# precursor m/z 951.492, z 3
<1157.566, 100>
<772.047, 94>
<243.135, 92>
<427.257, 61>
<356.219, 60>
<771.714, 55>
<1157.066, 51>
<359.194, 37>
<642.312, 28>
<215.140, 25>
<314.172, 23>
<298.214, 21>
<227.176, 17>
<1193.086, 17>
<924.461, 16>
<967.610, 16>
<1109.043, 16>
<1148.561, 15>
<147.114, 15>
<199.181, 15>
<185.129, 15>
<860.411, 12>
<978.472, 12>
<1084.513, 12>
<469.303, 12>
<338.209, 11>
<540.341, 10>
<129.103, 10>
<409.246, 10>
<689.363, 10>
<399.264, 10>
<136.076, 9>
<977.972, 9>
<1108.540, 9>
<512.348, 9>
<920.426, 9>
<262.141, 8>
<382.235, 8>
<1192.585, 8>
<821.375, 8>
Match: IEILAPPNGSVPGDRITFDAFPGEPDK - 0.90
Mods: none
Formula: C129H198N32O41
Share of listed intensity explained: 69%
Bonds covered: 10 of 26
Protein match: Aminoacyl tRNA synthase complex-interacting multifunctional protein 1 (AIMP1, Q12904)
Protein positions: 236-262
Species: Homo sapiens
Neutral mass: 2851.454 Da
Assignments: 129.103 -> y1-H2O+, 147.114 -> y1+, 185.129 -> LA internal, 199.181 -> IL-CO internal, 215.140 -> a2+, 227.176 -> IL internal, 243.135 -> b2+, 262.141 -> y2+, 298.214 -> ILA internal, 338.209 -> b3-H2O+, 356.219 -> b3+, 359.194 -> y3+, 427.257 -> EILA internal, 469.303 -> b4+, 512.348 -> a5+, 540.341 -> b5+, 642.312 -> y6+, 860.411 -> y8+, 1108.540 -> y21++, 1109.043 -> y21++ isotope, 1148.561 -> y22-NH3++, 1157.066 -> y22++, 1157.566 -> y22++ isotope, 1192.585 -> y23++, 1193.086 -> y23++ isotope

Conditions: Sample species: Homo sapiens. The digesting enzyme was trypsin. Ion dissociation was performed by HCD.